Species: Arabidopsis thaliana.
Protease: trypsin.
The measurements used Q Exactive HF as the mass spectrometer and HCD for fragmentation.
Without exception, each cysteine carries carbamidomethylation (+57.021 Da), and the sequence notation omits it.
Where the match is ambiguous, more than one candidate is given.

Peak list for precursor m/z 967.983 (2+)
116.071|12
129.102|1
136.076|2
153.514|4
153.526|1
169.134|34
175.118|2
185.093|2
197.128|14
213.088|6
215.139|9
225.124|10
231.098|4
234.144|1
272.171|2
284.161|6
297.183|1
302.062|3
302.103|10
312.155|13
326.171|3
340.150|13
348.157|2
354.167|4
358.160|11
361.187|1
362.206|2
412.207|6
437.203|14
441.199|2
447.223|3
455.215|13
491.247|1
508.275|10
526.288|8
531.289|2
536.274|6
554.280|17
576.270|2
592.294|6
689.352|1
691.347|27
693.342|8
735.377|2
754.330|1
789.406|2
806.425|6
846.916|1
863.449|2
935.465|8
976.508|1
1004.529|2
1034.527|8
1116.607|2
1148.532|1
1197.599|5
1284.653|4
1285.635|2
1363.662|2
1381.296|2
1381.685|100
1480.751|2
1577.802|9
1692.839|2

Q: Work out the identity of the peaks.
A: 234.14 y2 +SK, 362.21 y3 +Q, 491.25 y4 +E, 592.29 y5 +T, 693.34 y6 +T, 806.43 y7 +L, 935.47 y8 +E, 1034.53 y9 +V, 1197.60 y10 +Y, 1381.69 y12 +PS, 691.35 y12++, 1480.75 y13 +V, 1577.80 y14 +P, 789.41 y14++, 1692.84 y15 +D, 846.92 y15++, 358.16 b3 +ELD, 455.22 b4 +P, 554.28 b5 +V, 129.10 y1-H2O, 1363.66 y12-H2O, 225.12 b2-H2O, 340.15 b3-H2O, 437.20 b4-H2O, 536.27 b5-H2O, 215.14 a2, 526.29 a5, 169.13 int PV-CO, 185.09 int PS, 197.13 int PV, 213.09 int DP, 231.10 int TE, 284.16 int VPS, 312.16 int DPV, 326.17 int LDP, 348.16 int PSY, 447.22 int VPSY, 576.27 int PSYVE, 689.35 int PSYVEL, 136.08 imm. Y

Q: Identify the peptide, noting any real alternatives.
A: ELDPVPSYVELTTEQSK, probability 99%

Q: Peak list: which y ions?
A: y2, y3, y4, y5, y6, y7, y8, y9, y10, y12, y13, y14 and y15.

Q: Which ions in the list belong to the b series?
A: b3, b4 and b5.

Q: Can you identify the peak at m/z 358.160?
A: What appears at m/z 358.160 is b3, namely the first 3 residues (ELD), charge 1+.

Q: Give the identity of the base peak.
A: At m/z 1381.685 the ion is y12, which denotes the last 12 residues (PSYVELTTEQSK), charge 1+.